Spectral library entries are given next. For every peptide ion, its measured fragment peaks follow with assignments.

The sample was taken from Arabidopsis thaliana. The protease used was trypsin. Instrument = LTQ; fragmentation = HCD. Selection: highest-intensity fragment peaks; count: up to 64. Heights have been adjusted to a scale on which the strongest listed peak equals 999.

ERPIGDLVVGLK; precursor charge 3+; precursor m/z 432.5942
110.071;63
120.081;999
129.102;347 "y1-H2O"
130.086;239 "y1-NH3"
133.086;101
136.075;253
143.118;120 "int IG-CO"
147.112;532 "y1"
157.133;50
166.086;59
171.113;54 "int IG"
171.149;71
173.056;63 "int GD"
173.128;60
175.119;107
183.149;115
185.164;88
197.128;46
199.108;45
199.179;64
200.139;112
201.123;112 "int DL-CO"
213.086;80
217.133;62
225.644;102
229.118;48 "int DL"
234.650;64
240.134;46 "b4-NH3(2+)"
245.130;44
249.158;57
256.165;86 "int VVG"
260.196;193 "y2"
263.138;318
269.122;58 "b2-NH3"
286.149;80 "b2"
294.180;57
295.120;67
317.218;363 "y3"
344.127;93
358.703;356
360.158;48
361.024;47
361.200;54
362.025;85
382.217;57
383.193;54 "int PIGD"
389.747;52
416.286;640 "y4"
436.254;119
457.209;110
478.278;84 "b4-H2O"
504.319;61
515.354;280 "y5"
535.299;48 "b5-H2O"
549.339;55
553.304;45 "b5"
619.347;115
628.437;57 "y6"
637.291;48
650.325;149 "b6-H2O"
668.334;589 "b6"
716.400;222
763.409;80 "b7-H2O"
781.418;217 "b7"
Estimated probability: 99%